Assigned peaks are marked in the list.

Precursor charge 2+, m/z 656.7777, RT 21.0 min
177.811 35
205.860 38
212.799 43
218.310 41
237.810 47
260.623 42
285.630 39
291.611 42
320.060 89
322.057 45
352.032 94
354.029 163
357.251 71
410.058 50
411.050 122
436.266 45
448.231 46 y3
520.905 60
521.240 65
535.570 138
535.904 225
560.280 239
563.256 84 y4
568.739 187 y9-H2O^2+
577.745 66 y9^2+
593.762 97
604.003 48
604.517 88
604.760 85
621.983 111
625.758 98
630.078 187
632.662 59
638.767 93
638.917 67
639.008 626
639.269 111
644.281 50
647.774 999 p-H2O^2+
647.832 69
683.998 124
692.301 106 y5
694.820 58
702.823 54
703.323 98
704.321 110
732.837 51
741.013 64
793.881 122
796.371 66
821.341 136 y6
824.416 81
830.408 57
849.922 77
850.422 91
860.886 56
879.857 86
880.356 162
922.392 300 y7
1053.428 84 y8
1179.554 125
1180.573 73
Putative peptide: TGTMTEEDWSR (99%)
Mods: none; Formula: C53H81N15O22S; Calculated mass: 1311.5401 Da; Precursor mass error: +0.5 ppm; Bonds covered: 7 of 10; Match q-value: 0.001; Neutral mass: 1311.541 Da

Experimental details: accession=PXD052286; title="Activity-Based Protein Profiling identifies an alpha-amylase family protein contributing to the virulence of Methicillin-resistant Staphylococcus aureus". Material from Staphylococcus aureus was analysed. Sample details: strain: USA300 JE2; material: cells; medium: tryptic soy agar with 100 mM MgCl2; time: 24 h growth; extract: streptavidin enrichment of probe-labelled proteins. Enzyme used for proteolysis: trypsin. Measured on LTQ Orbitrap (CID).